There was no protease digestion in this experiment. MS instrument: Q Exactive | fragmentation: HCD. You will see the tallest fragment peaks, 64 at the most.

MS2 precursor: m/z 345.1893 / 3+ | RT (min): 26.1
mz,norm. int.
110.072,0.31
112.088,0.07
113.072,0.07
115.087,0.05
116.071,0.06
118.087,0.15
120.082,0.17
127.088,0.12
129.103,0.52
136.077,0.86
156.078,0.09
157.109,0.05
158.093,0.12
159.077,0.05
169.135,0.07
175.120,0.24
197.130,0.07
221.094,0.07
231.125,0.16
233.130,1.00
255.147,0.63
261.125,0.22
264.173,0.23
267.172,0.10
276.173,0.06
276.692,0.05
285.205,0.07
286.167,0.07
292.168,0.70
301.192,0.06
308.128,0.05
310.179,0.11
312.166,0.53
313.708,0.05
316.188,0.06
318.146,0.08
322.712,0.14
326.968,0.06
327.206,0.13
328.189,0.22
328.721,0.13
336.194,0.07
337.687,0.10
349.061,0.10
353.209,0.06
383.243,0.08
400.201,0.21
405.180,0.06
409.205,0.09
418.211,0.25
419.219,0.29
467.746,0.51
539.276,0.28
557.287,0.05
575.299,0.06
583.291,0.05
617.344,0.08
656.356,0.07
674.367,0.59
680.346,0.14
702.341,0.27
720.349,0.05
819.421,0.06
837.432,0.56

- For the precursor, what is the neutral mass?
  Using (m/z − 1.00728) × 3, the mass is 1032.546 Da.

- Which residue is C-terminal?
  That is valine (V).

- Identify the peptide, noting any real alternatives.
  VPYGSFKHV 0.99

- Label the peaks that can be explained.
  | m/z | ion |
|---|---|
| 118.087 | y1 |
| 255.147 | y2 |
| 383.243 | y3 |
| 617.344 | y5 |
| 674.367 | y6 |
| 337.687 | y6^2 |
| 837.432 | y7 |
| 419.219 | y7^2 |
| 467.746 | y8^2 |
| 312.166 | y8^3 |
| 197.130 | b2 |
| 656.356 | y6-H2O |
| 819.421 | y7-H2O |
| 169.135 | a2 |
| 308.128 | internal-YGS |
| 318.146 | internal-PYG |
| 405.180 | internal-PYGS |
| 680.346 | internal-PYGSFK |
| 110.072 | imm H |
| 120.082 | imm F |
| 136.077 | imm Y |